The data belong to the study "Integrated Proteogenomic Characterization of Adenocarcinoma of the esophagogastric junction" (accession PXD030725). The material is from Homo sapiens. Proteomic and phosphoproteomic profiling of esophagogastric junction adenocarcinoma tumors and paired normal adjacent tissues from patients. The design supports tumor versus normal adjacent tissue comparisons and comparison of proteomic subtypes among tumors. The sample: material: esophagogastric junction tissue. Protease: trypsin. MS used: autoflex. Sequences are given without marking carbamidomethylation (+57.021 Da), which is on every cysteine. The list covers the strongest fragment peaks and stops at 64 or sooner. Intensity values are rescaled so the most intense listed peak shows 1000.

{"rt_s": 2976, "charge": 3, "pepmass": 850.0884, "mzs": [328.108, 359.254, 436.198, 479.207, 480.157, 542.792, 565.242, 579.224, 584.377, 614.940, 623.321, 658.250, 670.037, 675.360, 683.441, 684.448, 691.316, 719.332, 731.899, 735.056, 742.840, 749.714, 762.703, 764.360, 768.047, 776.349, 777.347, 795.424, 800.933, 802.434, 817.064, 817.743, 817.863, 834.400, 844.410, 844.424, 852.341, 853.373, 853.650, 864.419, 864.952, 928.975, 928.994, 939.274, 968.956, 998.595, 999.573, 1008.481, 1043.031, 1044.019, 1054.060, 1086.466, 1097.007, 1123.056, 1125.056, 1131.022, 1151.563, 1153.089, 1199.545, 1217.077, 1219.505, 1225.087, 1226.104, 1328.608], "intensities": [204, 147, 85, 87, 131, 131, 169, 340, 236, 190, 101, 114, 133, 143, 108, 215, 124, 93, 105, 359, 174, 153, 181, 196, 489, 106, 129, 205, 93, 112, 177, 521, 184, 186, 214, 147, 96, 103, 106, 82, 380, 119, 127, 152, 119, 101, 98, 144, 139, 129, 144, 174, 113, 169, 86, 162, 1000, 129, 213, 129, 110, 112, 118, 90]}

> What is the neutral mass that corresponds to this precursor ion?
The neutral mass is 2547.243 Da, from (m/z − 1.00728) × 3.

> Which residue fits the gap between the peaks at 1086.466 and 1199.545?
The interval measures 113.079 and matches leucine or isoleucine (L/I), residue mass 113.084.

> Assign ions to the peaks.
584.38 y5, 683.44 y6, 675.36 y12++, 731.90 y13++, 864.95 y15++, 928.98 y16++, 1043.03 y18++, 1123.06 y19++, 1151.56 y20++, 768.05 y20+++, 1225.09 y21++, 817.06 y21+++, 579.22 b5, 1086.47 b9, 1199.55 b10, 776.35 b13++, 844.41 precursor-NH3+++

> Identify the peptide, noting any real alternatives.
#1 VFGCDLQEHLQHSGQEVPQVLK	0.98